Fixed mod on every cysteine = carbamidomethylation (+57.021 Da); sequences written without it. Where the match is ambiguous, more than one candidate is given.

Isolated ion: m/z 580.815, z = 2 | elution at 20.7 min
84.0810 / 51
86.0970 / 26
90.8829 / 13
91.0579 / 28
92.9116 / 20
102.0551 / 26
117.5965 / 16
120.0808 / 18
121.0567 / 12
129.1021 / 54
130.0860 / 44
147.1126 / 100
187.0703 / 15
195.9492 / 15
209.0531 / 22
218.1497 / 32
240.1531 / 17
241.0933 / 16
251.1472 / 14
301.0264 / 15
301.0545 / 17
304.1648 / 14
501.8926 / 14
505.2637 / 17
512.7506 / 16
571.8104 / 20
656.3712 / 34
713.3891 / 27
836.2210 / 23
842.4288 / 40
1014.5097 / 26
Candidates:
#1 SRIDALGETAK [confident, 99%]
Chemical formula: C48H85N15O18
Calculated mass: 1159.6197 Da
Explained intensity: 64%
Bonds covered: 5 of 10
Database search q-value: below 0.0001
Observed mass: 1159.615 Da
Residues the ladder does not order: S1-L6
Fragment annotation:
- y1+, 147.1126
- y2+, 218.1497
- y5+, 505.2637
- b6+, 656.3712
- b7+, 713.3891
- b8+, 842.4288
- b10+, 1014.5097
- y1-H2O+, 129.1021
- y1-NH3+, 130.0860
- prec-H2O++, 571.8104
- internal DA, 187.0703
- Imm-K-NH3, 84.0810
- Imm-L/I, 86.0970
- Imm-E, 102.0551

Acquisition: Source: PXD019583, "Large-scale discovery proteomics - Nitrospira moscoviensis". In terms of species, the sample is from Nitrospira moscoviensis. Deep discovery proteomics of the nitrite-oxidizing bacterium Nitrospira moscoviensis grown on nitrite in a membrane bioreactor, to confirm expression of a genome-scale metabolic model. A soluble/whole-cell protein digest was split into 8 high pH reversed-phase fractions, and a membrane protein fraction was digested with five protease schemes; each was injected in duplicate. Experimental condition: run type: fraction series; strain: M-1; genome: NZ_CP011801.1; material: cells; medium: NOB mineral salts medium with nitrite; setting: membrane bioreactor, steady state; extract: soluble protein fraction, high pH reversed-phase fractionated; fraction: high pH fraction 8. Peptides were generated by digestion with trypsin. Spectra from Q Exactive.